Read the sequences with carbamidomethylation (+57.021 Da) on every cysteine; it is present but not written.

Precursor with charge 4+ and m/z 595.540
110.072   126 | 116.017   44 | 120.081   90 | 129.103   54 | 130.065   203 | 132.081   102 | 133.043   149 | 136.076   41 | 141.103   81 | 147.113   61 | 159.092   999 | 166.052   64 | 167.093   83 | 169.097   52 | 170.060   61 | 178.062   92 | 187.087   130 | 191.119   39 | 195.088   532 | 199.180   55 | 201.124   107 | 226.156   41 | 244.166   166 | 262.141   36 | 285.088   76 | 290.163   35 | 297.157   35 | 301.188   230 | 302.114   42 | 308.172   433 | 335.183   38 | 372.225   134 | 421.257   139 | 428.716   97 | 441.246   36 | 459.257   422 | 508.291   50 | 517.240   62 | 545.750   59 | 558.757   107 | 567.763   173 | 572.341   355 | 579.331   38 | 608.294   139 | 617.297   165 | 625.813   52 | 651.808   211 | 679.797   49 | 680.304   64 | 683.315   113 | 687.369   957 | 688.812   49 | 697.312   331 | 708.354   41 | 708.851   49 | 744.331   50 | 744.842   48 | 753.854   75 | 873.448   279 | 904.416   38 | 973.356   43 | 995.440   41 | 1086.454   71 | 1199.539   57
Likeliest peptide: GHLLSASDDHTVCLWDISAGPK
Match confidence: almost certain
PTMs: only the fixed ones
Bonds covered: 17 of 21
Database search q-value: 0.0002
From protein: Histone-binding protein RBBP7 (RBBP7, Q9I8G9)
Residues: 189-210
Protein's organism: Gallus gallus
Neutral mass: 2378.131 Da
Stretches of unproven order: G1-H2, S7-H10
Fragment assignments: 110.072 is H immonium | 129.103 is y_1-18 | 133.043 is C(cam) immonium | 147.113 is y_1 | 159.092 is W immonium | 167.093 is a_2 | 195.088 is b_2 | 201.124 is int(LS) | 226.156 is y_2-18 | 244.166 is y_2 | 290.163 is b_6^2 | 301.188 is y_3 | 302.114 is int(WD) | 308.172 is b_3 | 335.183 is y_7-18^2 | 372.225 is y_4 | 421.257 is b_4 | 428.716 is y_8-17^2 | 441.246 is y_5-18 | 459.257 is y_5 | 508.291 is b_5 | 517.240 is b_10^2 | 558.757 is b_11-18^2 | 567.763 is b_11^2 | 572.341 is y_6 | 579.331 is b_6 | 608.294 is b_12-18^2 | 617.297 is b_12^2 | 687.369 is y_7 | 697.312 is b_13^2 | 753.854 is b_14^2 | 873.448 is y_8 | 904.416 is b_16^2

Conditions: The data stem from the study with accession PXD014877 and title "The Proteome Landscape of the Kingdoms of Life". Sample details: organism: Gallus gallus; fraction: high-pH fraction 7. The protease used was trypsin. How were the spectra acquired? On Q Exactive, using HCD.